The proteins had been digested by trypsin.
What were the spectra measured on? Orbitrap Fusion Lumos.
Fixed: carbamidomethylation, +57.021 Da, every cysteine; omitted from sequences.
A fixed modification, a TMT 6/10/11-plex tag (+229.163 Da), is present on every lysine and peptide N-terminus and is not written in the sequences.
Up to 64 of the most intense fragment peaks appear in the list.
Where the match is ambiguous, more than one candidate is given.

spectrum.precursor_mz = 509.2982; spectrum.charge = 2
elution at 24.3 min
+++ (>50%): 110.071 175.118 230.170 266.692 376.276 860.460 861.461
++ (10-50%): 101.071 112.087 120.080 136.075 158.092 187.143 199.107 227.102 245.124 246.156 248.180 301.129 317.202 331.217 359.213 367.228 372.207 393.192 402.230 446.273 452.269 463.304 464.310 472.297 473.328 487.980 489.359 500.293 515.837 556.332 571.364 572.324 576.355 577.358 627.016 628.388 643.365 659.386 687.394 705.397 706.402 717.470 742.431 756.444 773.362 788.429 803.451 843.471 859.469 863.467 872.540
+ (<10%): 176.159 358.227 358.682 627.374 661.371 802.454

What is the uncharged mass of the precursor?
The expression (m/z − 1.00728) × 2 evaluates to 1016.582 Da.

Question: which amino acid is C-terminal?
Arginine, i.e. R.

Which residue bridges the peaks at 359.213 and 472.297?
The match is leucine or isoleucine (L/I): gap 113.084, residue mass 113.084.

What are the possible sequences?
ELVGQSR
Conf.: high

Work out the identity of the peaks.
230.17 -> tag ion; 175.12 -> y1; 571.36 -> b3; 472.30 -> b2; 500.29 -> prec-H2O++; 756.44 -> b5; 359.21 -> b1; 659.39 -> y6; 628.39 -> b4; 158.09 -> y1-NH3; 331.22 -> a1; 245.12 -> y2-NH3; 112.09 -> immonium R-NH3; 101.07 -> immonium Q; 843.47 -> b6